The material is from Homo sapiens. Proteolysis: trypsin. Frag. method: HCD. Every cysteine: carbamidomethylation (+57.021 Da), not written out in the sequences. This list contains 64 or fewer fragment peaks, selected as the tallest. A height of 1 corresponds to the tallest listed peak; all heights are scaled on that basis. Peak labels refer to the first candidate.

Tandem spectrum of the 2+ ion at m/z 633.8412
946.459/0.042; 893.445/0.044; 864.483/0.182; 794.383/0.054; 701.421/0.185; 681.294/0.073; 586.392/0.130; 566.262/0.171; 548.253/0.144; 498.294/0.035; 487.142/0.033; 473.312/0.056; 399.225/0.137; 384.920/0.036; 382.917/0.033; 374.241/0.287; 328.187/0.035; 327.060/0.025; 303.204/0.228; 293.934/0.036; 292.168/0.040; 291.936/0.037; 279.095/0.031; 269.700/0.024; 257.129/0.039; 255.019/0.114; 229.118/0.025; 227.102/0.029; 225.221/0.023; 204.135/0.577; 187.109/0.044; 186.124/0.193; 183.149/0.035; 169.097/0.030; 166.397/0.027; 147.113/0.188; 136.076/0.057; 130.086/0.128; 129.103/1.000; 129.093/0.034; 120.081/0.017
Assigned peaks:
147.113 y1+ +K
204.135 y2+ +G
303.204 y3+ +V
374.241 y4+ +A
473.312 y5+ +V
586.392 y6+ +L
701.421 y7+ +D
864.483 y8+ +Y
566.262 b4+
681.294 b5+ +D
794.383 b6+ +L
893.445 b7+ +V
129.103 y1-H2O+
130.086 y1-NH3+
186.124 y2-H2O+
187.109 y2-NH3+
548.253 b4-H2O+
946.459 b8-H2O+
229.118 int DL
292.168 int YK
328.187 int DLV
399.225 int DLVA
136.076 Imm-Y
Match: (pyro)-QYKYDLVAVGK (secure, 99%)
Chemical formula: C60H91N13O17
Mass error: +1.8 ppm
Explained intensity: 86%
Bonds covered: 8 of 10
Protein's organism: Homo sapiens
Measured neutral mass: 1265.668 Da
Residues whose order the peaks leave open: Q1-K3